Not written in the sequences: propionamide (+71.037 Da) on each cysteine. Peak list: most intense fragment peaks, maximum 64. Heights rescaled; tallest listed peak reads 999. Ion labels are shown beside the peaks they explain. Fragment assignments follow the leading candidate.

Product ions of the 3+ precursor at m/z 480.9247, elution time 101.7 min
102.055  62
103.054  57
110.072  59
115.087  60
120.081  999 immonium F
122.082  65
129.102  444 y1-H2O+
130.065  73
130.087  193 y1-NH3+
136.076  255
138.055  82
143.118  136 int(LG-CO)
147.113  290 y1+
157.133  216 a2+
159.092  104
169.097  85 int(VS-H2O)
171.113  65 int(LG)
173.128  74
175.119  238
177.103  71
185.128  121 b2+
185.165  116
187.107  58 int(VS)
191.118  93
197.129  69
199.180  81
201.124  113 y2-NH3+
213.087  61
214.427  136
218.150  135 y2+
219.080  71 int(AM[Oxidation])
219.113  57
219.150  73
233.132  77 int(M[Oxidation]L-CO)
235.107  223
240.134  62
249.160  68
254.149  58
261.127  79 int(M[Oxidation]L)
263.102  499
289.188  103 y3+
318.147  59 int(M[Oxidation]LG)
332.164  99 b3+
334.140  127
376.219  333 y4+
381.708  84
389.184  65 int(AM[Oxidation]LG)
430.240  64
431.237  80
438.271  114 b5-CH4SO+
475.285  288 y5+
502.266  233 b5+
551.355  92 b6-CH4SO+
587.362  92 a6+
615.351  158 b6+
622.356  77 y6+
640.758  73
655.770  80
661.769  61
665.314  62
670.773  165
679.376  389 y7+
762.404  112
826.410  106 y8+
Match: LAM[Oxidation]LGIM[Oxidation]GFVSAAK (almost certain, 99%)
Elemental formula: C64H109N15O18S2 | Precursor mass error: +0.4 ppm | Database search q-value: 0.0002 | Source protein: Chloroplast light harvesting protein (PANT1444_LOCUS8751, A0A7S0EKQ4) | Position in protein: 243-256 | Order not fixed by the main ion series: L1-A2, L4-G5

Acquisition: Conditions of this sample: method: Q Exactive HF. The peptides come from proteins digested with trypsin. The technique used to fragment the peptides was HCD.